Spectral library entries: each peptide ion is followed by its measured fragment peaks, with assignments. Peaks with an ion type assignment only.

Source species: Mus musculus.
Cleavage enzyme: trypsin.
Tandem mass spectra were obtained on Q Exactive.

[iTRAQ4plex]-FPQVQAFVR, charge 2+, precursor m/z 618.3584
<peaks>
m_z 101.071 | rel 3 | assignment Imm-Q
m_z 120.081 | rel 23 | assignment Imm-F
m_z 145.108 | rel 38 | assignment tag ion
m_z 158.092 | rel 7 | assignment y1-NH3+
m_z 175.119 | rel 37 | assignment y1+
m_z 257.161 | rel 3 | assignment y2-NH3+
m_z 264.182 | rel 9 | assignment a1+
m_z 292.177 | rel 13 | assignment b1+
m_z 325.187 | rel 8 | assignment PQV internal
m_z 404.230 | rel 4 | assignment y3-NH3+
m_z 421.255 | rel 3 | assignment y3+
m_z 446.239 | rel 3 | assignment VQAF internal
m_z 453.245 | rel 6 | assignment PQVQ internal
m_z 472.769 | rel 2 | assignment y8++
m_z 492.292 | rel 4 | assignment y4+
m_z 517.288 | rel 5 | assignment b3+
m_z 524.282 | rel 4 | assignment PQVQA internal
m_z 603.323 | rel 3 | assignment y5-NH3+
m_z 620.351 | rel 7 | assignment y5+
m_z 719.421 | rel 14 | assignment y6+
m_z 744.421 | rel 4 | assignment b5+
m_z 815.452 | rel 2 | assignment b6+
m_z 830.453 | rel 6 | assignment y7-NH3+
m_z 847.480 | rel 10 | assignment y7+
m_z 927.505 | rel 5 | assignment y8-NH3+
m_z 944.531 | rel 100 | assignment y8+
</peaks>
Est. probability: 90%

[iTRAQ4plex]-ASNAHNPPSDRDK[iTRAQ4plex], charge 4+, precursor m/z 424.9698
<peaks>
m_z 110.071 | rel 100 | assignment Imm-H
m_z 145.108 | rel 7 | assignment tag ion
m_z 167.081 | rel 2 | assignment PS-H2O internal
m_z 185.092 | rel 2 | assignment PS internal
m_z 188.150 | rel 4 | assignment a1+
m_z 195.113 | rel 2 | assignment y2-NH3++
m_z 216.147 | rel 7 | assignment b1+
m_z 252.109 | rel 7 | assignment HN internal
m_z 281.675 | rel 14 | assignment y3++
m_z 291.215 | rel 24 | assignment y1+
m_z 300.119 | rel 2 | assignment PSD internal
m_z 303.178 | rel 5 | assignment b2+
m_z 313.162 | rel 10 | assignment b5++
m_z 339.188 | rel 3 | assignment y4++
m_z 370.183 | rel 10 | assignment b6++
m_z 382.705 | rel 6 | assignment y5++
m_z 388.230 | rel 3 | assignment y2-H2O+
m_z 389.227 | rel 8 | assignment a3+
m_z 397.171 | rel 4 | assignment PPSD internal
m_z 399.210 | rel 8 | assignment b3-H2O+
m_z 406.242 | rel 7 | assignment y2+
m_z 417.221 | rel 62 | assignment b3+
m_z 418.709 | rel 2 | assignment b7++
m_z 422.225 | rel 4 | assignment y6-H2O++
m_z 422.721 | rel 8 | assignment y6-NH3++
m_z 431.230 | rel 49 | assignment y6++
m_z 456.220 | rel 2 | assignment PSDR internal
m_z 460.263 | rel 24 | assignment a4+
m_z 470.249 | rel 3 | assignment b4-H2O+
m_z 470.753 | rel 5 | assignment y7-H2O++
m_z 471.244 | rel 12 | assignment y7-NH3++
m_z 479.757 | rel 36 | assignment y7++
m_z 488.258 | rel 75 | assignment b4+
m_z 528.263 | rel 4 | assignment y8-NH3++
m_z 536.779 | rel 5 | assignment y8++
m_z 545.316 | rel 4 | assignment y3-NH3+
m_z 553.272 | rel 2 | assignment PPSDR internal
m_z 562.343 | rel 6 | assignment y3+
m_z 571.243 | rel 5 | assignment PSDRD internal
m_z 597.322 | rel 4 | assignment a5+
m_z 625.318 | rel 3 | assignment b5+
m_z 660.345 | rel 2 | assignment y4-NH3+
m_z 668.299 | rel 5 | assignment PPSDRD internal
m_z 747.376 | rel 5 | assignment y5-NH3+
m_z 764.401 | rel 6 | assignment y5+
m_z 843.442 | rel 4 | assignment y6-H2O+
m_z 844.430 | rel 7 | assignment y6-NH3+
m_z 861.454 | rel 33 | assignment y6+
m_z 958.506 | rel 3 | assignment y7+
</peaks>
Est. probability: 99%

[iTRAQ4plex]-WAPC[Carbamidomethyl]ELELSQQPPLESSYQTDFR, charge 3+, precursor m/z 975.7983
<peaks>
m_z 101.071 | rel 13 | assignment Imm-Q
m_z 102.055 | rel 8 | assignment Imm-E
m_z 120.081 | rel 17 | assignment Imm-F
m_z 136.076 | rel 15 | assignment Imm-Y
m_z 145.108 | rel 28 | assignment tag ion
m_z 158.092 | rel 7 | assignment y1-NH3+
m_z 167.117 | rel 5 | assignment PP-CO internal
m_z 175.119 | rel 35 | assignment y1+
m_z 183.149 | rel 25 | assignment PL-CO internal
m_z 195.113 | rel 6 | assignment PP internal
m_z 201.123 | rel 6 | assignment LS internal
m_z 211.144 | rel 15 | assignment PL internal
m_z 215.139 | rel 8 | assignment EL-CO internal
m_z 216.098 | rel 24 | assignment SQ internal
m_z 225.123 | rel 9 | assignment EL-H2O internal
m_z 230.096 | rel 6 | assignment PC[Carbamidomethyl]-CO internal
m_z 243.134 | rel 12 | assignment EL internal
m_z 257.124 | rel 6 | assignment QQ internal
m_z 258.091 | rel 13 | assignment PC[Carbamidomethyl] internal
m_z 292.130 | rel 6 | assignment YQ internal
m_z 305.161 | rel 7 | assignment y2-NH3+
m_z 308.196 | rel 10 | assignment PPL internal
m_z 322.187 | rel 100 | assignment y2+
m_z 331.189 | rel 15 | assignment b1+
m_z 340.186 | rel 12 | assignment PLE internal
m_z 344.156 | rel 7 | assignment SQQ internal
m_z 387.132 | rel 26 | assignment PC[Carbamidomethyl]E internal
m_z 402.225 | rel 35 | assignment b2+
m_z 437.241 | rel 12 | assignment PPLE internal
m_z 458.171 | rel 5 | assignment APC[Carbamidomethyl]E internal
m_z 500.216 | rel 16 | assignment PC[Carbamidomethyl]EL internal
m_z 524.271 | rel 7 | assignment PPLES internal
m_z 538.261 | rel 9 | assignment y4+
m_z 629.259 | rel 25 | assignment PC[Carbamidomethyl]ELE internal
m_z 659.307 | rel 18 | assignment b4+
m_z 666.321 | rel 8 | assignment y5+
m_z 671.818 | rel 5 | assignment y11++
m_z 720.345 | rel 16 | assignment y12++
m_z 742.343 | rel 7 | assignment PC[Carbamidomethyl]ELEL internal
m_z 760.357 | rel 8 | assignment a5+
m_z 788.352 | rel 71 | assignment b5+
m_z 829.380 | rel 11 | assignment y6+
m_z 873.440 | rel 6 | assignment a6+
m_z 901.437 | rel 30 | assignment b6+
m_z 916.408 | rel 11 | assignment y7+
m_z 1002.486 | rel 6 | assignment a7+
m_z 1003.447 | rel 37 | assignment y8+
m_z 1030.479 | rel 48 | assignment b7+
m_z 1114.476 | rel 6 | assignment y9-H2O+
m_z 1132.488 | rel 26 | assignment y9+
m_z 1143.564 | rel 10 | assignment b8+
m_z 1245.576 | rel 15 | assignment y10+
m_z 1342.622 | rel 26 | assignment y11+
m_z 1421.671 | rel 8 | assignment y12-H2O+
m_z 1439.679 | rel 46 | assignment y12+
</peaks>
Est. probability: 99%

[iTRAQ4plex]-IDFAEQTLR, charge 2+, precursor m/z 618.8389
<peaks>
m_z 102.055 | rel 3 | assignment Imm-E
m_z 112.087 | rel 3 | assignment Imm-R-NH3
m_z 120.081 | rel 8 | assignment Imm-F
m_z 145.108 | rel 53 | assignment tag ion
m_z 158.092 | rel 14 | assignment y1-NH3+
m_z 175.119 | rel 68 | assignment y1+
m_z 187.144 | rel 4 | assignment TL-CO internal
m_z 201.087 | rel 4 | assignment AE internal
m_z 215.139 | rel 4 | assignment TL internal
m_z 230.198 | rel 11 | assignment a1+
m_z 235.108 | rel 3 | assignment DF-CO internal
m_z 258.108 | rel 3 | assignment EQ internal
m_z 258.193 | rel 11 | assignment b1+
m_z 263.103 | rel 5 | assignment DF internal
m_z 271.177 | rel 7 | assignment y2-NH3+
m_z 288.203 | rel 10 | assignment y2+
m_z 334.140 | rel 5 | assignment DFA internal
m_z 372.223 | rel 6 | assignment y3-NH3+
m_z 373.220 | rel 42 | assignment b2+
m_z 389.251 | rel 5 | assignment y3+
m_z 463.182 | rel 6 | assignment DFAE internal
m_z 492.295 | rel 10 | assignment a3+
m_z 500.283 | rel 5 | assignment y4-NH3+
m_z 517.310 | rel 27 | assignment y4+
m_z 520.291 | rel 17 | assignment b3+
m_z 591.326 | rel 21 | assignment b4+
m_z 646.352 | rel 16 | assignment y5+
m_z 717.390 | rel 31 | assignment y6+
m_z 720.370 | rel 21 | assignment b5+
m_z 820.430 | rel 5 | assignment a6+
m_z 848.431 | rel 6 | assignment b6+
m_z 864.458 | rel 82 | assignment y7+
m_z 931.464 | rel 6 | assignment b7-H2O+
m_z 962.460 | rel 6 | assignment y8-NH3+
m_z 979.487 | rel 100 | assignment y8+
</peaks>
Est. probability: 99%